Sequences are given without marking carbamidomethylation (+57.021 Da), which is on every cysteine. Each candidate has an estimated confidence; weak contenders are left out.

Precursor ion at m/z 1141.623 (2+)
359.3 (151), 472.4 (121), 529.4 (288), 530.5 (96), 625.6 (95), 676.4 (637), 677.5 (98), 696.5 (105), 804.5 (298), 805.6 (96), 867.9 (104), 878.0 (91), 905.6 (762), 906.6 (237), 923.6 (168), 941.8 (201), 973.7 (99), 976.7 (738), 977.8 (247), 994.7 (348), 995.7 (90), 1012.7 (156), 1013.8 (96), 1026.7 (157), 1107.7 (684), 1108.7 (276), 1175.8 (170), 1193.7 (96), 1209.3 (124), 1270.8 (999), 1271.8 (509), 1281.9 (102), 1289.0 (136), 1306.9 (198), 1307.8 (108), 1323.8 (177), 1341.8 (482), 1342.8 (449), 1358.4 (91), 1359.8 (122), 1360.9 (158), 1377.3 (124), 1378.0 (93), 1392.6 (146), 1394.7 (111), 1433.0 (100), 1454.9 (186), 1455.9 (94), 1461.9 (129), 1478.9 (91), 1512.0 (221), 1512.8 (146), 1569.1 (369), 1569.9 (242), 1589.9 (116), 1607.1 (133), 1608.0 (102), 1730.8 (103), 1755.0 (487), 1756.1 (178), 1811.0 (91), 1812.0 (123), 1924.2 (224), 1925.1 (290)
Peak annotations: 359.3 y3, 472.4 y4, 529.4 y5, 676.4 y6, 804.5 y7, 905.6 y8, 976.7 y9, 1107.7 y10, 1270.8 y11, 1341.8 y12, 1454.9 y13, 1512.0 y14, 1569.1 y15, 1755.0 y16, 941.8 b9, 1012.7 b10, 1175.8 b11, 1306.9 b12, 1378.0 b13, 1478.9 b14, 1607.1 b15, 1811.0 b17, 1924.2 b18, 1323.8 y12-H2O, 696.5 b6-H2O, 923.6 b9-H2O, 994.7 b10-H2O, 1359.8 b13-H2O, 1589.9 b15-NH3, 530.5 y5 13C, 677.5 y6 13C, 805.6 y7 13C, 906.6 y8 13C, 977.8 y9 13C, 995.7 b10-H2O 13C, 1013.8 b10 13C, 1108.7 y10 13C, 1271.8 y11 13C, 1307.8 b12 13C, 1342.8 y12 13C, 1455.9 y13 13C, 1512.8 y14 13C, 1569.9 y15 13C, 1608.0 b15 13C, 1756.1 y16 13C, 1812.0 b17 13C, 1925.1 b18 13C
Peptide call: TTLVLWGGLAYMATQFGILAR, probability 99%
Mods: none | Formula: C107H168N26O27S | Cleavages seen: 14 of 20 | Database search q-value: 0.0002 | Precursor neutral mass: 2281.231 Da

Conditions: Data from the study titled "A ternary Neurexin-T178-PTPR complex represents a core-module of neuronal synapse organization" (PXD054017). Species listed for the study: Mus musculus and Rattus norvegicus. Experimental condition: material: brain membrane fraction; treatment: affinity purification with anti-NRX1-3; method: Orbitrap Elite, CID top10. The peptides result from digestion with trypsin. How were the ions fragmented? By CID. Fragment tolerance: 0.5 m/z.